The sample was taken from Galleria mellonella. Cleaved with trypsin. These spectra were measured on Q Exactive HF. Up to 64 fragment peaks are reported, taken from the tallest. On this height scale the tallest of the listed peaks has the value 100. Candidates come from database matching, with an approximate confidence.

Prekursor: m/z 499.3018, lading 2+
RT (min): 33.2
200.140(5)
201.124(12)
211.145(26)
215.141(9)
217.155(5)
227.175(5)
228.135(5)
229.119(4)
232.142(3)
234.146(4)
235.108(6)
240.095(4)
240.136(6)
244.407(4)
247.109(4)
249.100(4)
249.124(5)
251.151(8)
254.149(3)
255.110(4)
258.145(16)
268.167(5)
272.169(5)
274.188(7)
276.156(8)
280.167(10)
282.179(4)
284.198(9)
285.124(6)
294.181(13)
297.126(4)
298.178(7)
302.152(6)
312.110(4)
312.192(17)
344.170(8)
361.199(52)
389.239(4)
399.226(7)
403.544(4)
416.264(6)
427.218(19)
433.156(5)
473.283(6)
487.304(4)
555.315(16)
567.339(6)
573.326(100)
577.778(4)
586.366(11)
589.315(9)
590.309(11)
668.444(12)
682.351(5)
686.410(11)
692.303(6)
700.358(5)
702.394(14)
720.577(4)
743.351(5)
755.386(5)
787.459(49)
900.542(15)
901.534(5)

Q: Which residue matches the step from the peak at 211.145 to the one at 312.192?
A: The spacing of 101.047 matches threonine (T), whose residue mass is 101.048.

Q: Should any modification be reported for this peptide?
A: Modifications to report: none.

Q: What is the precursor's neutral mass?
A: The m/z less the proton mass (1.00728), all multiplied by 2, is 996.589 Da.

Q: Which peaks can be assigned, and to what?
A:
* 276.156 = y2
* 389.239 = y3
* 573.326 = y5
* 686.410 = y6
* 787.459 = y7
* 900.542 = y8
* 211.145 = b2
* 312.192 = b3
* 258.145 = y2-H2O
* 555.315 = y5-H2O
* 294.181 = b3-H2O
* 284.198 = a3
* 201.124 = SL internal
* 215.141 = IT internal
* 280.167 = IPS-H2O internal
* 298.178 = IPS internal
* 399.226 = TIPS internal
* 427.218 = PSLE internal

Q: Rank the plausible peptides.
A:
1. PITIPSLEK	almost certain

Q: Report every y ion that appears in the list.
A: y2, y3, y5, y6, y7 and y8.

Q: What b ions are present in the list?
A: b2 and b3.

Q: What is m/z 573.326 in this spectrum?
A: Identity of m/z 573.326: y5 - the last 5 residues (PSLEK), charge 1+.

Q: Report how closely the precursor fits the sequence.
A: The m/z calculates to 499.3001, so the error is +3.5 ppm.